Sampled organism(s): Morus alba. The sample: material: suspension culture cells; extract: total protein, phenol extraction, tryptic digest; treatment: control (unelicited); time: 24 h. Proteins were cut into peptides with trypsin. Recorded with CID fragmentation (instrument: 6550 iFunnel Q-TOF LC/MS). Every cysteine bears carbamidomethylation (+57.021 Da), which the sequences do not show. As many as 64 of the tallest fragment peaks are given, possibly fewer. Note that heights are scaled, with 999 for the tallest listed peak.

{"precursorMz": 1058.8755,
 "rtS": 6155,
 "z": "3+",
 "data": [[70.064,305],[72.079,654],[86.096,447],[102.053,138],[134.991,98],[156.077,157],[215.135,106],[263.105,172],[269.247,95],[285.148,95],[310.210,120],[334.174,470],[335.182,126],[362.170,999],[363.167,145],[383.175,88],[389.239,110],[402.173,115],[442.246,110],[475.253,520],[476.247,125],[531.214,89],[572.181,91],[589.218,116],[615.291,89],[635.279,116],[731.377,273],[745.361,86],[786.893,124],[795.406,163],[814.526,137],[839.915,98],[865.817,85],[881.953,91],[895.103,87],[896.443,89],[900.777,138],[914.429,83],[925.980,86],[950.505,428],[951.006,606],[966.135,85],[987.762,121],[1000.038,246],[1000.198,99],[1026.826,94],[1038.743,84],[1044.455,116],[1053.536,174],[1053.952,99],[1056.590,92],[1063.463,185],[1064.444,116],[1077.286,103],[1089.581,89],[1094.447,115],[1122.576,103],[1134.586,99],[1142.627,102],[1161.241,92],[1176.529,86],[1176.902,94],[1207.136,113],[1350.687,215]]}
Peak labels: b(3) 362.170; V immonium 72.079; y(17)^2+ 13C 951.006; b(4) 475.253; a(3) 334.174; L/I immonium 86.096; y(17)^2+ 950.505; P immonium 70.064; y(13)^2+ 731.377; y(18)^2+ 1000.038; y(24)^2+ 1350.687; b(9) 1063.463; b(2) 263.105; y(7) 795.406; y(14)-18^2+ 786.893; int LVP 310.210; b(5) 635.279; y(3) 389.239; y(10) 1122.576; y(19)^2+ 1056.590; b(10) 1176.529
Assignment: [Formyl]-YAVICQENGLVPIVEPEILVDGPHDIEK
Confidence: tentative
Observed mass: 3173.605 Da